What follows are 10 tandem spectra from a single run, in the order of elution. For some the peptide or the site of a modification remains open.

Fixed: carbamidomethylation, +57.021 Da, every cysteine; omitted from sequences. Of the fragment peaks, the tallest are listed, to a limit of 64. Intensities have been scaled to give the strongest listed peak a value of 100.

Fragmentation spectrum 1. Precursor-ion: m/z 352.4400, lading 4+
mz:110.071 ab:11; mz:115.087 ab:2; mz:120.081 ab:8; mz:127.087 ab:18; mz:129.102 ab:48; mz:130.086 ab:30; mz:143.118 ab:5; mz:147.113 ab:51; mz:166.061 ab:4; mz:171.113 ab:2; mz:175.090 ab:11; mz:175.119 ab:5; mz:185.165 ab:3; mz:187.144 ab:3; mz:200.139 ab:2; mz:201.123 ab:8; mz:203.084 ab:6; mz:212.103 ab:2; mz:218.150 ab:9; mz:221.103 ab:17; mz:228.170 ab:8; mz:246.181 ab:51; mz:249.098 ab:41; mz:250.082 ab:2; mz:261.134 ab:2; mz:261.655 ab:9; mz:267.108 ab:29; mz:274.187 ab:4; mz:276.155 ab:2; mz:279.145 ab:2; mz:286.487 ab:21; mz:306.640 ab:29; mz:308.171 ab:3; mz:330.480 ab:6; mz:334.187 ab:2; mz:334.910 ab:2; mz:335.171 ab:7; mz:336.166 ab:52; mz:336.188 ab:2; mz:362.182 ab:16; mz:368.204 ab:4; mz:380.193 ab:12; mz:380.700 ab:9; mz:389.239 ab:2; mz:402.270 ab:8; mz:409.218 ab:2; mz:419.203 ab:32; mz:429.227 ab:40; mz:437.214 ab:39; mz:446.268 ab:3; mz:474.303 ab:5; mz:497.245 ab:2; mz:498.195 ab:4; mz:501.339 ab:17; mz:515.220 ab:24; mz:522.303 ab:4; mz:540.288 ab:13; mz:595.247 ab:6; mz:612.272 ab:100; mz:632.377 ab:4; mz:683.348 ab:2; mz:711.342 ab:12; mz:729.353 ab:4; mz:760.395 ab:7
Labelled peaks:
imm(H) 110.071
y(1)-H2O 129.102
y(1)-NH3 130.086
internal LG-CO 143.118
y(1) 147.113
internal LG 171.113
internal PN 212.103
y(2)-H2O 228.170
y(2) 246.181
b(2)-H2O 249.098
b(2) 267.108
y(7)^3 286.487
internal HLG 308.171
b(3)-H2O 362.182
internal PNR 368.204
b(3) 380.193
y(6)^2 380.700
a(4) 409.218
b(4)-H2O 419.203
y(7)^2 429.227
b(4) 437.214
internal PNRE 497.245
internal NRED 515.220
internal PNRED 612.272
internal PNREDV 711.342
y(6) 760.395
Peptide: EHLGLPNREDVK, 0.85; alternatively other, 0.15
Calculated mass: 1405.7314 Da
Mass error: -0.3 ppm
Share of listed intensity explained: 68%
Observed mass: 1405.731 Da
Residues the ladder does not order: E1-H2, N7-D10

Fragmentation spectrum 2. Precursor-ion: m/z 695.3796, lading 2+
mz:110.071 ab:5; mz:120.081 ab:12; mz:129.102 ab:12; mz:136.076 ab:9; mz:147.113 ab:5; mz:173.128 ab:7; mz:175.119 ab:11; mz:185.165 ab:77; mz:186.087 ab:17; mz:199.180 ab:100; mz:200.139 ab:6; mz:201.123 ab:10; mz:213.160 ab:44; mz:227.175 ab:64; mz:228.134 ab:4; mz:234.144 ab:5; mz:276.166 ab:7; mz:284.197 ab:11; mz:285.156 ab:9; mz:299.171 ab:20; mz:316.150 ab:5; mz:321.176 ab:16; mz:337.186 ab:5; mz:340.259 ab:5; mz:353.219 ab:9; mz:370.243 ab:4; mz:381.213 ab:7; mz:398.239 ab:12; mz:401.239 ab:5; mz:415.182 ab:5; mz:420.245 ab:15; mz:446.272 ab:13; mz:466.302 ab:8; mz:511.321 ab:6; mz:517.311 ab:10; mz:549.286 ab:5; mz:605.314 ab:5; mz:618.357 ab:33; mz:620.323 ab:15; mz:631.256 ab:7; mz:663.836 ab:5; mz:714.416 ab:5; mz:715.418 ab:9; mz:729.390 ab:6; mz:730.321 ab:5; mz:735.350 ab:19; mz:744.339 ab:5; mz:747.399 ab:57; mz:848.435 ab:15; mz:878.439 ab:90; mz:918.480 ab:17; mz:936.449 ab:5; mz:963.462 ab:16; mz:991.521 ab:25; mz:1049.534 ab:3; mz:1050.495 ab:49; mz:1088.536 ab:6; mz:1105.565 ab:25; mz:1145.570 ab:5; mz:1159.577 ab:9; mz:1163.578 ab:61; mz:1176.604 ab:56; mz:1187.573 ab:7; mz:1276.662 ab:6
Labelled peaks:
y(1) 175.119
a(2) 185.165
internal AN 186.087
internal NL-CO 200.139
b(2) 213.160
internal NL 228.134
y(2) 276.166
b(3) 284.197
internal VAN 285.156
internal ANL 299.171
a(4) 370.243
b(4)-NH3 381.213
b(4) 398.239
y(4) 446.272
b(5) 511.321
y(5) 517.311
y(6) 618.357
y(7)-H2O 729.390
y(7) 747.399
y(8) 878.439
y(9) 991.521
y(10)-NH3 1088.536
y(10) 1105.565
y(11)-NH3 1159.577
y(11) 1176.604
Peptide: LVANLMETAGITR as its M+1 isotope, 0.90
Calculated mass: 1387.7493 Da
Share of listed intensity explained: 50%
Observed mass: 1388.745 Da (M+1 peak)
Residues the ladder does not order: L1-V2, G10-I11

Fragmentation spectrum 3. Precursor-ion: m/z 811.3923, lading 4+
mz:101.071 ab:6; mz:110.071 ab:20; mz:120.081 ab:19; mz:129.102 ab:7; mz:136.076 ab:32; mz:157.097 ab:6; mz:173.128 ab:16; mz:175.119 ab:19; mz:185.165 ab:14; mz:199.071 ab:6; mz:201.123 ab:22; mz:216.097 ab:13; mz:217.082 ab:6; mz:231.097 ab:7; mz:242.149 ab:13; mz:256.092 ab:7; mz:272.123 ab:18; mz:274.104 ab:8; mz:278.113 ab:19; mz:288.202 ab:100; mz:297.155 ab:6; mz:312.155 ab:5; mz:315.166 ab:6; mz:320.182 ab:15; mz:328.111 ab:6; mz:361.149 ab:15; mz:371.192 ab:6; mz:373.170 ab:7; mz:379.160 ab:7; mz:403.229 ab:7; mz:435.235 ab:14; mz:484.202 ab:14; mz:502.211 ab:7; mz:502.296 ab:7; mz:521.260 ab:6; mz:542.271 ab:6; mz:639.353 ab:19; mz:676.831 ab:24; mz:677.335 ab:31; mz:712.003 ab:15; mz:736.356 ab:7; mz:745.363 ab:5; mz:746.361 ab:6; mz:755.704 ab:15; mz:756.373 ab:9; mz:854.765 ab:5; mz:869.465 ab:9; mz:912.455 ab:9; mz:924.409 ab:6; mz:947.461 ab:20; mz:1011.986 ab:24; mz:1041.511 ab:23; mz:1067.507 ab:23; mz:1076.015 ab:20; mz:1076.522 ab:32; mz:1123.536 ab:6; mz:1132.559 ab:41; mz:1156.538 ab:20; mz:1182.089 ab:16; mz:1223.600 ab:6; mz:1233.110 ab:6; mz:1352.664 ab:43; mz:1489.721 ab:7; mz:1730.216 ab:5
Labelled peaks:
imm(Q) 101.071
imm(H) 110.071
imm(F) 120.081
a(2) 129.102
imm(Y) 136.076
b(2) 157.097
internal TV-CO 173.128
y(1) 175.119
internal DT-H2O 199.071
internal TV 201.123
internal NT 216.097
internal DT 217.082
internal TE 231.097
internal IQ 242.149
internal GDT-H2O 256.092
b(3) 272.123
internal GDT 274.104
y(2) 288.202
internal NTV-H2O 297.155
internal NTV 315.166
y(5)^2 320.182
internal IQE 371.192
b(4) 373.170
y(3) 403.229
y(7)^2 435.235
b(5)-H2O 484.202
b(5) 502.211
y(4) 502.296
y(9)^2 521.260
internal YQLH 542.271
y(5) 639.353
y(7) 869.465
y(9) 1041.511
b(10) 1076.522
Peptide: VGDTEFNTVIQEYQLHP[Oxidation]VNGDVMHVDLR as its M+1 isotope, 0.50; alternatively VGDTEFNTVIQEYQLH[Oxidation]PVNGDVMHVDLR as its M+1 isotope, 0.40
These differ only in where the modification sits.
Observed mass: 3241.540 Da (M+1 peak)

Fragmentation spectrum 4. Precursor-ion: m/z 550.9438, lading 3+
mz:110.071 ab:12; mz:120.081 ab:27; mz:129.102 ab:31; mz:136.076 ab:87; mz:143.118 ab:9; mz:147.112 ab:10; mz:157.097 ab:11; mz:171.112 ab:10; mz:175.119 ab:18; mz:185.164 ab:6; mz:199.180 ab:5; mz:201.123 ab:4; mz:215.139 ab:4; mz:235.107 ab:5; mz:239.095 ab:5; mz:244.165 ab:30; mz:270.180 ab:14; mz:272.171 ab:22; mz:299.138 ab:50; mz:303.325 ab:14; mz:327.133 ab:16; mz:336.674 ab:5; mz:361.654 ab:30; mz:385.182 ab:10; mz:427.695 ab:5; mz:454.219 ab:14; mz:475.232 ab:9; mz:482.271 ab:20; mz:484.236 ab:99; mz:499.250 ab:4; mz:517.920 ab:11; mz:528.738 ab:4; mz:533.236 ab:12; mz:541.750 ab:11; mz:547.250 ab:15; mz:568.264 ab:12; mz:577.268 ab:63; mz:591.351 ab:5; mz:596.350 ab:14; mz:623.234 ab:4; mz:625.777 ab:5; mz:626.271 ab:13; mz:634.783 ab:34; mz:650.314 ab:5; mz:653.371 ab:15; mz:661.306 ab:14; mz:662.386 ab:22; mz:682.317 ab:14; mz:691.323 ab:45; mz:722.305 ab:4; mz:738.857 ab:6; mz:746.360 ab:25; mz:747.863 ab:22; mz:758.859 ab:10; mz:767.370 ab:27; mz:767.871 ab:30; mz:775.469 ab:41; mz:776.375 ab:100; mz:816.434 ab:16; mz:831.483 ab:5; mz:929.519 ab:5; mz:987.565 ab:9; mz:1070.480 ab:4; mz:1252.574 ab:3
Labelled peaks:
a(2) 129.102
imm(Y) 136.076
internal GI-CO 143.118
b(2) 157.097
internal GI 171.112
y(1) 175.119
b(3) 270.180
y(2) 272.171
y(4)-NH3 482.271
y(14)^3 517.920
y(9)-NH3^2 533.236
y(9)^2 541.750
y(10)-H2O^2 568.264
y(10)^2 577.268
y(5) 596.350
y(11)-H2O^2 625.777
y(11)-NH3^2 626.271
y(11)^2 634.783
y(6) 653.371
y(12)-H2O^2 682.317
y(12)^2 691.323
b(7) 722.305
y(13)-H2O^2 738.857
y(13)^2 747.863
y(14)-H2O^2 767.370
y(14)-H2O^2 isotope 767.871
y(14)^2 776.375
y(7) 816.434
y(8) 929.519
Peptide: VGILDADIYGPNIPR and a calcium ion in place of two protons (+37.947 Da), position not fixed by the fragments, 0.65; alternatively VGLLDADIYGPNIPR, carrying a calcium ion in place of two protons (+37.947 Da) at an undetermined site, 0.20
I/L variants: identical fragment masses.
Observed mass: 1649.810 Da

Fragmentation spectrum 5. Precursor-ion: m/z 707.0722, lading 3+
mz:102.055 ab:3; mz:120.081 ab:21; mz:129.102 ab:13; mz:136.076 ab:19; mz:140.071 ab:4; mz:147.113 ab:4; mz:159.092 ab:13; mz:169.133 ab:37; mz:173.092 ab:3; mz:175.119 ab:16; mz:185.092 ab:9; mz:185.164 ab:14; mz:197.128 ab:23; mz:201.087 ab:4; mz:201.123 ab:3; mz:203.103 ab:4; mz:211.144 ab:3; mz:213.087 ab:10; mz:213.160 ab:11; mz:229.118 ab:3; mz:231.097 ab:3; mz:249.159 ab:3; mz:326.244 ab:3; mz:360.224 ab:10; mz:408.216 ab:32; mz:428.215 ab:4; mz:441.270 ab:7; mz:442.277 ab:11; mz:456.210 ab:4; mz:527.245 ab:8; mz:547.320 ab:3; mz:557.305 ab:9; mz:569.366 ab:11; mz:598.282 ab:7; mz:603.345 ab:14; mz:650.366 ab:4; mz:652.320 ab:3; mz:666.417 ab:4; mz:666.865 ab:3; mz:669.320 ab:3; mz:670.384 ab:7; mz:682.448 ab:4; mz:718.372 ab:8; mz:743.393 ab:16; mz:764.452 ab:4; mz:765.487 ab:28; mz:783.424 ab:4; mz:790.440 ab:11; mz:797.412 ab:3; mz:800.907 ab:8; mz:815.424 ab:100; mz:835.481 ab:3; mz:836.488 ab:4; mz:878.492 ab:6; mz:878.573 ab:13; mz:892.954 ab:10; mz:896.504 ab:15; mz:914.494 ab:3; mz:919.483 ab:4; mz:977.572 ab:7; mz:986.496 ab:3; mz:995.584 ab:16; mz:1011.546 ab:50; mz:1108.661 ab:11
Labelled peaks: no assignments
Peptide: no reliable match
Observed mass: 2118.195 Da

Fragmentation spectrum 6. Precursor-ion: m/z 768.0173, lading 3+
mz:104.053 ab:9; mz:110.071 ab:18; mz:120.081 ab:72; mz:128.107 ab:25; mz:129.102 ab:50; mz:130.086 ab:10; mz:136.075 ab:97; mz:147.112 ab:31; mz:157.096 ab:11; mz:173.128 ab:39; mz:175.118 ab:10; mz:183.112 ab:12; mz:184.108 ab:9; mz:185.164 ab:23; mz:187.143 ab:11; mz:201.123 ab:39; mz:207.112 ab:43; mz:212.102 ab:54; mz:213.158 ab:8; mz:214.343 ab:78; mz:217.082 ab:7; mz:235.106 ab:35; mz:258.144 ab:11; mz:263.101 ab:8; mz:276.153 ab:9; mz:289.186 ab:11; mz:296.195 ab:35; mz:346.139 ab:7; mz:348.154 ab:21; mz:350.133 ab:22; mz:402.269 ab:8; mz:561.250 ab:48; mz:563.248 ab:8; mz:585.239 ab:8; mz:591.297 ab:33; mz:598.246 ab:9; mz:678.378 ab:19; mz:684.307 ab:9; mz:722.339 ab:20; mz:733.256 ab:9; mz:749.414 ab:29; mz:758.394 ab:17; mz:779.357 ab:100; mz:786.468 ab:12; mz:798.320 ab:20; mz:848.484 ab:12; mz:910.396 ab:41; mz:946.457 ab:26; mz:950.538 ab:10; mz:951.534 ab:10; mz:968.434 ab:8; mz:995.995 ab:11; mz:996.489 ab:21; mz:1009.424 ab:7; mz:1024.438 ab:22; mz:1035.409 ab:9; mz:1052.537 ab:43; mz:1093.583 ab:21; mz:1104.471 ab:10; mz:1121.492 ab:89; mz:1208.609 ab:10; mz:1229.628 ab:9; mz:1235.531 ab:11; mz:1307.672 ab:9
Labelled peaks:
imm(M) 104.053
imm(F) 120.081
y(1)-H2O 129.102
y(1)-NH3 130.086
imm(Y) 136.075
y(1) 147.112
internal GV 157.096
internal NP-CO 184.108
a(2) 207.112
internal NP 212.102
internal DT 217.082
b(2) 235.106
y(2)-H2O 258.144
y(2) 276.153
internal FT[Formyl]A 348.154
b(3) 350.133
y(10)^2 561.250
y(5) 591.297
b(5) 598.246
y(6) 722.339
y(7) 779.357
b(7) 798.320
y(8) 910.396
b(9) 968.434
y(9) 1024.438
y(10)-NH3 1104.471
y(10) 1121.492
y(11) 1235.531
Peptide: YADTFT[Formyl]ALGVNPNMGMSDLEK, 0.75; alternatively YADT[Formyl]FTALGVNPNMGMSDLEK, 0.15
These differ only in where the modification sits.
Observed mass: 2301.030 Da

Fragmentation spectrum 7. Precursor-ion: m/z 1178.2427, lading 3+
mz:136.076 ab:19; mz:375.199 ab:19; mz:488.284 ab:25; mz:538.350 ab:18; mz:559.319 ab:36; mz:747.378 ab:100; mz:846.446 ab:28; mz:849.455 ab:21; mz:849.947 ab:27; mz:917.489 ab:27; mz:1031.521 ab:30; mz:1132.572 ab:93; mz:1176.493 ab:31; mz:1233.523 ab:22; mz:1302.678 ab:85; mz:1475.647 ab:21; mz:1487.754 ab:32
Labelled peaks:
imm(Y) 136.076
y(3) 375.199
y(4) 488.284
y(5) 559.319
y(7) 747.378
y(8) 846.446
y(17)^2 849.455
y(9) 917.489
y(10) 1031.521
y(11) 1132.572
b(11) 1176.493
b(12) 1233.523
y(13) 1302.678
b(14) 1475.647
y(15) 1487.754
Peptide: TAGHPEYGYAD[Methyl]GIETTTGPLGQGLTNAVGMAIAER, 0.25; alternatively TAGHPE[Methyl]YGYADGIETTTGPLGQGLTNAVGMAIAER, 0.10; alternatively other, 0.65
These differ only in where the modification sits.
Observed mass: 3531.706 Da

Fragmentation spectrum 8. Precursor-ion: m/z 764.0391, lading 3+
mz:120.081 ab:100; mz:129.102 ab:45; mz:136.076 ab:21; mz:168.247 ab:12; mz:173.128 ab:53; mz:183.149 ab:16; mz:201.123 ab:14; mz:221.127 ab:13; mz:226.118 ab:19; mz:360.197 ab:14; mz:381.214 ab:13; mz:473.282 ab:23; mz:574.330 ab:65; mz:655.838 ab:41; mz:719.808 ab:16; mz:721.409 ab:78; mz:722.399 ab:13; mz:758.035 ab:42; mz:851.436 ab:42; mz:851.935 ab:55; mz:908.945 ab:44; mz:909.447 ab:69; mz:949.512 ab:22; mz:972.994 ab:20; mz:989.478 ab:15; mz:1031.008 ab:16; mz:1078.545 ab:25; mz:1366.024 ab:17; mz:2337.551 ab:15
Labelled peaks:
imm(F) 120.081
y(3) 360.197
y(4) 473.282
y(5) 574.330
y(11)^2 655.838
b(12)-H2O^2 719.808
prec-H2O^3 758.035
y(14)^2 851.436
y(14)^2 isotope 851.935
y(15)^2 908.945
y(15)^2 isotope 909.447
y(8) 949.512
y(16)^2 972.994
Peptide: ETDKDFLMPIEDIFTIQGR, carrying a sodium ion in place of a proton (+21.982 Da) at an undetermined site, 0.90
Observed mass: 2289.095 Da

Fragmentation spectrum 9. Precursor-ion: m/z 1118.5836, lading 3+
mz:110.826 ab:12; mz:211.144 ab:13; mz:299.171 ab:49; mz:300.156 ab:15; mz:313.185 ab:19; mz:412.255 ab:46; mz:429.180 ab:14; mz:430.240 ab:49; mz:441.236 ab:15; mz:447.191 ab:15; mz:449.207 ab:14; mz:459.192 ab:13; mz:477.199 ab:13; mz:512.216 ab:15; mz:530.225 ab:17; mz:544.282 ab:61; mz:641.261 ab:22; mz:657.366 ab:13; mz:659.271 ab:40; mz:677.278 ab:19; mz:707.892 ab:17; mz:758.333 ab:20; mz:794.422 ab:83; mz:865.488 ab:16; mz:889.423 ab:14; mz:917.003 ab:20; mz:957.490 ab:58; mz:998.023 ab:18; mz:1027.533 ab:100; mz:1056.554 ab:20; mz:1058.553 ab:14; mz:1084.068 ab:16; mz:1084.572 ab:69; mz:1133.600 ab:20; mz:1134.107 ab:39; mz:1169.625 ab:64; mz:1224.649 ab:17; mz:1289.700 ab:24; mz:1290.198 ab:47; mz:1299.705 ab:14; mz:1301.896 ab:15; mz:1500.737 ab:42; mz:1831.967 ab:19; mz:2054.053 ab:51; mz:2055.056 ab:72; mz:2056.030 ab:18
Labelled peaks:
internal IP 211.144
b(3) 300.156
b(4)-H2O 429.180
y(4) 430.240
b(4) 447.191
internal VM[Oxidation]TE 477.199
b(5)-H2O 530.225
y(5) 544.282
y(6) 657.366
b(6)-H2O 659.271
b(6) 677.278
b(7)-H2O 758.333
y(7) 794.422
b(8) 889.423
y(8) 957.490
y(18)^2 1027.533
y(9) 1056.554
y(19)^2 1084.068
y(20)^2 1133.600
y(20)^2 isotope 1134.107
y(10) 1169.625
y(22)-NH3^2 1224.649
y(23)^2 1289.700
y(23)^2 isotope 1290.198
y(18) 2054.053
y(18) isotope 2055.056
Peptide: EAVM[Oxidation]TEVIKAVIPS[Formyl]ELLSDDIVYHINPTGR, 0.40; alternatively EAVM[Oxidation]TEVIKAVIPSELLS[Formyl]DDIVYHINPTGR, 0.40; alternatively other, 0.20
These differ only in where the modification sits.
Observed mass: 3352.729 Da

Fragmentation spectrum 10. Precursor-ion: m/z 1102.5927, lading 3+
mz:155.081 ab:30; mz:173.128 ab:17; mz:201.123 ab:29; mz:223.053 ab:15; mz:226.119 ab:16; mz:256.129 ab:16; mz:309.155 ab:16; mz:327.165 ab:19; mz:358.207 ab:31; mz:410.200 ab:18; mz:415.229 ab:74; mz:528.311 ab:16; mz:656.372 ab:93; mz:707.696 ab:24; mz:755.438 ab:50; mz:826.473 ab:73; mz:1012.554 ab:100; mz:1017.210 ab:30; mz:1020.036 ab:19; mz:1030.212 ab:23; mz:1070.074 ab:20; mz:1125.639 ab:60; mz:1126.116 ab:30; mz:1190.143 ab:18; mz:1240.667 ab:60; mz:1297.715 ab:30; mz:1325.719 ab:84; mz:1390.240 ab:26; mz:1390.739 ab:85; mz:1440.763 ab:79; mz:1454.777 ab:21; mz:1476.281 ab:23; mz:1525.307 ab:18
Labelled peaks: no assignments
Peptide: none found
Observed mass: 3304.756 Da

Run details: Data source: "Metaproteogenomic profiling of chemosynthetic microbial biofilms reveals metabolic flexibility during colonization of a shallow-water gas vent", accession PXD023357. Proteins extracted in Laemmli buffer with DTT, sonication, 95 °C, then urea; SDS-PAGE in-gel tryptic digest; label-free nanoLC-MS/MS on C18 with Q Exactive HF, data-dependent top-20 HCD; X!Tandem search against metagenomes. Experimental condition: organism: microbial mat metagenome (Epsilon- and Gammaproteobacteria); material: filamentous microbial biofilm; setting: shallow-water marine gas vent, about 3 m depth; extract: total protein, Laemmli buffer and urea, in-gel trypsin digest; method: label-free nanoLC-MS/MS, C18, Q Exactive HF, data-dependent acquisition. For digestion, trypsin was used.